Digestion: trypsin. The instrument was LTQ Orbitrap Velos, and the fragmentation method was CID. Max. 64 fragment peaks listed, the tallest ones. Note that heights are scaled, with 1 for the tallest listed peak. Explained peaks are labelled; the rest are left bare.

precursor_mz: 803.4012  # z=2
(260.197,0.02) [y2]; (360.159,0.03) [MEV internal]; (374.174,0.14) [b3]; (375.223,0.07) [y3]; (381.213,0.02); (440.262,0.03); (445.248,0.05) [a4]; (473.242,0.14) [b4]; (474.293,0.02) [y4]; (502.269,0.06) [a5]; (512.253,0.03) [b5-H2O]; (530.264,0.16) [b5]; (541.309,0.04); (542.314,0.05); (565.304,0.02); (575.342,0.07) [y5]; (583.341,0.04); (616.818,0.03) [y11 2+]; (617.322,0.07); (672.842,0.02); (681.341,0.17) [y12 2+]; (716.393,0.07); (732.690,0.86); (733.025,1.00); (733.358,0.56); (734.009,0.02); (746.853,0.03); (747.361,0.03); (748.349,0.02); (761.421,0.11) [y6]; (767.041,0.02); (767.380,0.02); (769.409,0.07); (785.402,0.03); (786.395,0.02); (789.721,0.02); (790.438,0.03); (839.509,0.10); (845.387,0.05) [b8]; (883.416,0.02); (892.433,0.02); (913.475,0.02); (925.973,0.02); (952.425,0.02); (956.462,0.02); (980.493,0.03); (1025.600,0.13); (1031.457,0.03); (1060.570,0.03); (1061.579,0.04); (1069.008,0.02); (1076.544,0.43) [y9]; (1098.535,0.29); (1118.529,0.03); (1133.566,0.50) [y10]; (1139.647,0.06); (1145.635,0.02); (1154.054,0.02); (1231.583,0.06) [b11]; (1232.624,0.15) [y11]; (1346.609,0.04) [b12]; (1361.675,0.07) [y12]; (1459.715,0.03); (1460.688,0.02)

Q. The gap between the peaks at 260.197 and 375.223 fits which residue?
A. The gap is 115.026, which matches aspartate (D), residue mass 115.027.

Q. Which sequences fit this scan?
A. IMEVGPSMWTVDIK (99%)

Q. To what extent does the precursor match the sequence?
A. Theoretical m/z 803.4044; mass error -4.0 ppm.

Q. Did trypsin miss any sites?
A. No, none.

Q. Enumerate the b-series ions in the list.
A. b3, b4, b5, b8, b11 and b12.